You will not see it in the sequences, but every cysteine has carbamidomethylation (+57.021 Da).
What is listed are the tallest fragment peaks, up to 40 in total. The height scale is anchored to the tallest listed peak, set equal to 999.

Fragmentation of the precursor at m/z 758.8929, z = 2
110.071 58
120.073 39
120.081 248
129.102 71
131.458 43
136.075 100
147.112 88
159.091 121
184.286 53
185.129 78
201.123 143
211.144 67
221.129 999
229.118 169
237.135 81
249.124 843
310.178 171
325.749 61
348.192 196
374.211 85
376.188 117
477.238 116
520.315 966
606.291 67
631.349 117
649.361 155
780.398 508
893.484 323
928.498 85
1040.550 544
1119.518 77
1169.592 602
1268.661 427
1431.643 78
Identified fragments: 221.13 = a2+, 520.32 = y4+, 249.12 = b2+, 1169.59 = y9+, 1040.55 = y8+, 780.40 = y6+, 1268.66 = y10+, 893.48 = y7+, 120.08 = imm F, 348.19 = b3+, 310.18 = y2+, 229.12 = internal-VE, 649.36 = y5+, 201.12 = internal-VE-CO, 376.19 = internal-FVE, 631.35 = y5-H2O+, 477.24 = b4+, 136.08 = imm Y, 147.11 = y1+, 374.21 = internal-PLY, 129.10 = y1-H2O+, 211.14 = internal-PL, 606.29 = b5-H2O+
Peptide candidates:
  TFVEFIMEPLYK 0.99
Modifications: none; Formula: C74H109N13O19S; Calculated monoisotopic mass: 1515.7683 Da; Error: +1.9 ppm; Bond coverage: 9 of 11; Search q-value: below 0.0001; Precursor neutral mass: 1515.771 Da; Order taken from the database: T1-F2, P9-L10

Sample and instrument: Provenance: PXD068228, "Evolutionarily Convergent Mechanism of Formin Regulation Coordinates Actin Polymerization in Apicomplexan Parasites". The sample analysed here came from Toxoplasma gondii ME49. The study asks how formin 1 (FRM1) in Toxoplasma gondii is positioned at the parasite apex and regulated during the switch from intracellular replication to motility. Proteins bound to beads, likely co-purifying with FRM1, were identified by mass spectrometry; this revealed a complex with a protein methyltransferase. Sample conditions: strain: ME49; extract: in-gel tryptic digest. The digesting enzyme was trypsin. Instrument of acquisition: Orbitrap Eclipse.